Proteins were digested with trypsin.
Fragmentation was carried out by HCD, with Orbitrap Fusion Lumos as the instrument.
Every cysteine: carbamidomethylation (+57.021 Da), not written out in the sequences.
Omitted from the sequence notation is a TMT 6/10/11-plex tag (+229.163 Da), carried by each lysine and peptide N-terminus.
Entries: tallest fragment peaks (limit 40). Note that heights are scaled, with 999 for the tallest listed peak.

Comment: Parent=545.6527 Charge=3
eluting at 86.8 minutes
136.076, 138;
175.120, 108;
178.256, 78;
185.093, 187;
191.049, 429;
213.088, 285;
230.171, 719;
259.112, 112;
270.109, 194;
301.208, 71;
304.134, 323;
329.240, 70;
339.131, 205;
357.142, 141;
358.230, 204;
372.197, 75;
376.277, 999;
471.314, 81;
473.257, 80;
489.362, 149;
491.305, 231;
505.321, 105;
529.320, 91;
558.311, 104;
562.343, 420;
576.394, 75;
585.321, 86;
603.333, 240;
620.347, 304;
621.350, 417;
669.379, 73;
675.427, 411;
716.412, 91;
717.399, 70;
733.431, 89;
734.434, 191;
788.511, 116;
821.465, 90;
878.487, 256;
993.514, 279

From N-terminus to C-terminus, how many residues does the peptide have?
Peptide length = 11 residues.

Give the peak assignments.
ion	m/z
y_1	376.277
y_2	489.362
y_3	576.394
b_1	358.230
b_4	603.333
b_5	716.412
b_4-H2O	585.321
tag ion	230.171

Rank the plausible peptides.
QGTSLLDDSLK
Match confidence: 0.99

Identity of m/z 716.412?
Ion b_5 is the peak at m/z 716.412: the first 5 residues (QGTSL), charge 1+.

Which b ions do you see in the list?
b1, b4 and b5.

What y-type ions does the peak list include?
y1, y2 and y3.

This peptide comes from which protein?
Alkyl hydroperoxide reductase F subunit (Dhaf_0477, B8FTZ5), residues 343 to 353.